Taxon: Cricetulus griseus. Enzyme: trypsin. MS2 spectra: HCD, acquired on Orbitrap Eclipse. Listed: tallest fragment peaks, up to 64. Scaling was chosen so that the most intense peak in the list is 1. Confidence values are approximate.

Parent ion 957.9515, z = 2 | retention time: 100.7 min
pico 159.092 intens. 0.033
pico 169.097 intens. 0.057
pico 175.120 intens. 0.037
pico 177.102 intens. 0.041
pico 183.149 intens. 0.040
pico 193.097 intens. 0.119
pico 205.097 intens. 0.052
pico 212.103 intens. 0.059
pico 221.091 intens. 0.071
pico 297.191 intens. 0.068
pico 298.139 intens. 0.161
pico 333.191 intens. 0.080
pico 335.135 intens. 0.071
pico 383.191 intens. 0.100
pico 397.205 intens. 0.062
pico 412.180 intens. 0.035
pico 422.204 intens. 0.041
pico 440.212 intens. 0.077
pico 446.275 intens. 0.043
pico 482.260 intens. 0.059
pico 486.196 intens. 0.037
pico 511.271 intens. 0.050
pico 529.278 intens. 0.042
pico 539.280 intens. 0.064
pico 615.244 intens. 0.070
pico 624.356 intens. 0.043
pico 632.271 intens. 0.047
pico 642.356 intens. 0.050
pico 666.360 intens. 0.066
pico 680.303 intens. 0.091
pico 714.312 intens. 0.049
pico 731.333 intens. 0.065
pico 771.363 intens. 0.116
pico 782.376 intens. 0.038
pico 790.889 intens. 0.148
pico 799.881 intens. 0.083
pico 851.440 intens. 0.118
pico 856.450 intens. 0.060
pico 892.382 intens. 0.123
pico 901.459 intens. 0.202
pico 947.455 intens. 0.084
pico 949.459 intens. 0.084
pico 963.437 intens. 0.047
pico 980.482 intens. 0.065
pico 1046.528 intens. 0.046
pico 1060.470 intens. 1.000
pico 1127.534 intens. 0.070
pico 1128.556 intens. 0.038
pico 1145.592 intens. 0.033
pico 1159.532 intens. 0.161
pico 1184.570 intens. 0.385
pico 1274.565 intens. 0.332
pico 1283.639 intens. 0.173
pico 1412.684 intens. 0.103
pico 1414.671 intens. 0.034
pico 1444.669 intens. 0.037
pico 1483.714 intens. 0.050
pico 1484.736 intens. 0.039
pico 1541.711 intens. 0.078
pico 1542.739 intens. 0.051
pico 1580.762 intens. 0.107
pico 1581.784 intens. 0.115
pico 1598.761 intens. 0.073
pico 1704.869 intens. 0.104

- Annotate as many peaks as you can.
  159.092 [immonium W], 193.097 [a2], 221.091 [b2], 298.139 [int(PAE)], 333.191 [y2], 335.135 [b3], 397.205 [int(PAEV)], 412.180 [int(NPAE)], 446.275 [y3], 486.196 [b5-NH3], 615.244 [b6-NH3], 632.271 [b6], 666.360 [y5], 714.312 [b7-NH3], 731.333 [b7], 782.376 [y14-NH3++], 790.889 [y14++], 851.440 [y7], 980.482 [y8], 1184.570 [y10], 1283.639 [y11], 1412.684 [y12], 1483.714 [y13], 1580.762 [y14]

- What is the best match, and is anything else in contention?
  GYNPAEVGFEGQGYLWK (firm)
Likely co-fragmented peptide: GFIGPGIDVPAPDMSTGER, charge 2, m/z 958.46; its peaks: 175.120 [y1], 205.097 [b2], 529.278 [b6], 642.356 [b7], 680.303 [y6], 856.450 [b9], 892.382 [y8], 1060.470 [y10], 1159.532 [y11], 1274.565 [y12], 1444.669 [y14]